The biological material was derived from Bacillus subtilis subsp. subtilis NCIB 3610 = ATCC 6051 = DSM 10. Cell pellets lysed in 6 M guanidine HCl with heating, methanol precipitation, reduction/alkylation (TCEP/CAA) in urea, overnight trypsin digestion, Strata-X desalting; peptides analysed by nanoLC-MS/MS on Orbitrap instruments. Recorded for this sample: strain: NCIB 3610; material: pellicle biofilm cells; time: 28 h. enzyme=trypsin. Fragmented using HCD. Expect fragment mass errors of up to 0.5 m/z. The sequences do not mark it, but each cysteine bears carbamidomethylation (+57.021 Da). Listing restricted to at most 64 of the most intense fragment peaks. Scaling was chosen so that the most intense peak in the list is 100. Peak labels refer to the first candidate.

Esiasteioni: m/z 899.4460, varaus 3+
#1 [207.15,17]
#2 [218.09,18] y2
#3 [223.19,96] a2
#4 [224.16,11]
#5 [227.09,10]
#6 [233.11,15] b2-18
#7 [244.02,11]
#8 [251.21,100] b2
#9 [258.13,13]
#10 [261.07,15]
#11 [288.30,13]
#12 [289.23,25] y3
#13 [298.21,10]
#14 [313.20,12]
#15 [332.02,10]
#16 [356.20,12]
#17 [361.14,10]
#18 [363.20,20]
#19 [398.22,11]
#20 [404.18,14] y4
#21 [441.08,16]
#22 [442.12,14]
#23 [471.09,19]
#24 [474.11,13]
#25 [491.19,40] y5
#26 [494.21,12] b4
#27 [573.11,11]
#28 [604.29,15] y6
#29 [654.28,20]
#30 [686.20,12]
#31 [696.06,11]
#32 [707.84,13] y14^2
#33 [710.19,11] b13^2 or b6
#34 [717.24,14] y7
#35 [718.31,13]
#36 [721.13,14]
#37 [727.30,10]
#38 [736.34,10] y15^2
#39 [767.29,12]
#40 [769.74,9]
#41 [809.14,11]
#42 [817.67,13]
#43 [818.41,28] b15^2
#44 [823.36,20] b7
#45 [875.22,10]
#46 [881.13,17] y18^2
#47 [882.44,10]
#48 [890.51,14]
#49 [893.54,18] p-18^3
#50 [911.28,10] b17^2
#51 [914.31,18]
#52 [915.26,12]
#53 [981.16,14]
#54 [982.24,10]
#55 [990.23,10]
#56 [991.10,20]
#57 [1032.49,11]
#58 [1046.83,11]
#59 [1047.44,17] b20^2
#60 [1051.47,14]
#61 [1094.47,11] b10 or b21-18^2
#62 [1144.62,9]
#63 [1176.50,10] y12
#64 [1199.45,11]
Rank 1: HLKDESIIASMGHTDADSALLSDAAK
Confidence in the match: 0.99
Calculated mass: 2695.3123 Da
Precursor mass error: +1.4 ppm
Backbone bonds with an ion: 15 of 25
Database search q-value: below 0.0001
Source protein: N-acetylglucosamine-6-phosphate deacetylase (nagA, O34450)
Measured neutral mass: 2695.316 Da